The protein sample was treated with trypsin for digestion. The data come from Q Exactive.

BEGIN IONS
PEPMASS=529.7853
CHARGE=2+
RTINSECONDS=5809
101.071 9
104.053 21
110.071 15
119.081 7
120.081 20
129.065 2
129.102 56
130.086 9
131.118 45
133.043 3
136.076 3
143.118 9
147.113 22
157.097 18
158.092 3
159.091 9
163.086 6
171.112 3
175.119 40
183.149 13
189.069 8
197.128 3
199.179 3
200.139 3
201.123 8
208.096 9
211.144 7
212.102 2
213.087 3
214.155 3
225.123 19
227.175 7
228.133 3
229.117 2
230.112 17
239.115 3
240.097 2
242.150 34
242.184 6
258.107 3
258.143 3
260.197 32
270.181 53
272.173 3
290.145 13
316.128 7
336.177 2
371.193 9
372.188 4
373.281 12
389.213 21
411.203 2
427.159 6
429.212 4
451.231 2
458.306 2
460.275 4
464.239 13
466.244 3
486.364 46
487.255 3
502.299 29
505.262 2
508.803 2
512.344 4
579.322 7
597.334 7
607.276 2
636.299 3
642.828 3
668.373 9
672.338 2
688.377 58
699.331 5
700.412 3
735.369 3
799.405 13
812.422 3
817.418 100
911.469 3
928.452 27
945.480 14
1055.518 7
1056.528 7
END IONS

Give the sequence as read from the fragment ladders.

The 2+ precursor ion, m/z 529.7853, has neutral mass 1057.556 Da.

Start at 19.018 (water plus a proton) and follow the y series from the C-terminus:
y1 175.119: +156.101 = R
y2 290.145: +115.026 = D
y3 389.213: +99.068 = V
y4 502.299: +113.086 = L/I
y5 688.377: +186.078 = W
y6 817.418: +129.041 = E
y7 945.480: +128.062 = Q
Interval from the last y ion to the full peptide (MH+): 113.08 = L/I

Stepping through the b ions from the N-terminus, beginning from a proton (1.007):
b2 242.150: +241.143 = a gap (could be L/I + Q, in either order)
b3 371.193: +129.043 = E

Peptide match LQEWLVDR; calc. mass 1057.556 Da. Caveat: nothing in these steps tells L from I.

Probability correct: 99%
Fragment matches: Q immonium (101.07), y1-NH3 (158.09), W immonium (159.09), y1 (175.12), a2 (214.16), b2-NH3 (225.12), internal-QE-CO (230.11), internal-QE-H2O (240.10), b2 (242.15), internal-QE (258.11), y2 (290.15), internal-EW (316.13), y5-NH3++ (336.18), b3 (371.19), y3-NH3 (372.19), y3 (389.21), internal-EWL-H2O (411.20), internal-EWL (429.21), y7-H2O++ (464.24), y4 (502.30), y5 (688.38), y6-H2O (799.41), y6 (817.42), y7-NH3 (928.45), y7 (945.48)